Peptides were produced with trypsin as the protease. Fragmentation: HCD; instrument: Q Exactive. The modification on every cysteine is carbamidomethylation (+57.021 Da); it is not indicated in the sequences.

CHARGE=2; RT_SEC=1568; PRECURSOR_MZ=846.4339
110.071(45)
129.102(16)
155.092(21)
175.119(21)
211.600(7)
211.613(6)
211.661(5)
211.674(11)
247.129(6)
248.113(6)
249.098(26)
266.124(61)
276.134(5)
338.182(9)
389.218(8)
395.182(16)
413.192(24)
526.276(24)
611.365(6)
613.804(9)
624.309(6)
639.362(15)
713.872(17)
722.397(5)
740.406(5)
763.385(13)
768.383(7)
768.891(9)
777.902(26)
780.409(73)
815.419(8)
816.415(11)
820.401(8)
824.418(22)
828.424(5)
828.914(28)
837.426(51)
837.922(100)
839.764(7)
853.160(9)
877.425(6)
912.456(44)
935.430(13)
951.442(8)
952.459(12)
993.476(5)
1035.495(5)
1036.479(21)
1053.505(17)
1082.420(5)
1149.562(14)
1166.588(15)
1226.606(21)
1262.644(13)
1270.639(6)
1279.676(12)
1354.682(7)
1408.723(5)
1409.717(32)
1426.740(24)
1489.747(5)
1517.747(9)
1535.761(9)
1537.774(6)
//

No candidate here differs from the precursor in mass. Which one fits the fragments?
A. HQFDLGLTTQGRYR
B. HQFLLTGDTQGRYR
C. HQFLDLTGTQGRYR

Answer: B (HQFLLTGDTQGRYR). Matched b and y fragment ions: 13 for A, 18 for B and 15 for C.

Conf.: very high
Peak assignments: 110.071 is Imm-H, 175.119 is y1, 248.113 is b2-H2O, 249.098 is b2-NH3, 266.124 is b2, 276.134 is int(QF), 338.182 is y2, 389.218 is int(QFL), 395.182 is b3-H2O, 413.192 is b3, 526.276 is b4, 611.365 is a5, 639.362 is b5, 713.872 is y12++, 722.397 is b6-H2O, 740.406 is b6, 763.385 is y6-NH3, 768.891 is y13-H2O++, 777.902 is y13++, 780.409 is y6, 837.426 is precursor-H2O++, 837.922 is precursor-NH3++, 877.425 is y7-H2O, 912.456 is b8, 935.430 is y8-NH3, 952.459 is y8, 1035.495 is y9-H2O, 1036.479 is y9-NH3, 1053.505 is y9, 1149.562 is y10-NH3, 1166.588 is y10, 1262.644 is y11-NH3, 1279.676 is y11, 1354.682 is b12, 1408.723 is y12-H2O, 1409.717 is y12-NH3, 1426.740 is y12, 1489.747 is a13, 1517.747 is b13, 1537.774 is y13-NH3